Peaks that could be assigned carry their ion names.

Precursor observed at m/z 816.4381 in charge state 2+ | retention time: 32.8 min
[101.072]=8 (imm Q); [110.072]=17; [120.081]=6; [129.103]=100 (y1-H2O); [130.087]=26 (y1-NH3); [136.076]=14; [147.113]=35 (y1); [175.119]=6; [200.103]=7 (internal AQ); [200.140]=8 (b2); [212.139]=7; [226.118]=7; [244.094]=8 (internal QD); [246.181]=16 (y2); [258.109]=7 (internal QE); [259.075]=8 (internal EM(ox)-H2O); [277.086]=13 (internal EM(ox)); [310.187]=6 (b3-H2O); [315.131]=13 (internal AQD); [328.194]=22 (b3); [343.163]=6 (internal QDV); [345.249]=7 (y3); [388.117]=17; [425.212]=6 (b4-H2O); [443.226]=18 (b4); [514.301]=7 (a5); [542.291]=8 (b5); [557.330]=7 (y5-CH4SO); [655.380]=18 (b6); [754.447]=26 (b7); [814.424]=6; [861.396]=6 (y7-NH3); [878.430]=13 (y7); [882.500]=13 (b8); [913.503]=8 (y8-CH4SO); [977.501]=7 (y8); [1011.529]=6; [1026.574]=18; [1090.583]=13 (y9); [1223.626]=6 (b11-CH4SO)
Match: KAQDVLVQEM(ox)EVVK
Confidence: 99%
Alternatives: none found
Cleavages seen: 10 of 13 | Source protein: Cell division cycle 5-like protein (CDC5L, Q99459) | Location: 631-644

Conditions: The sample under study is from Homo sapiens. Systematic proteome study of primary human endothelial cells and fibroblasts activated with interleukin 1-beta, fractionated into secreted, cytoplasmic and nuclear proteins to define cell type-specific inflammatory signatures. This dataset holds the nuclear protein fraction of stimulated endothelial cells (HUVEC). Enzyme used for proteolysis: trypsin. The data were collected using HCD fragmentation.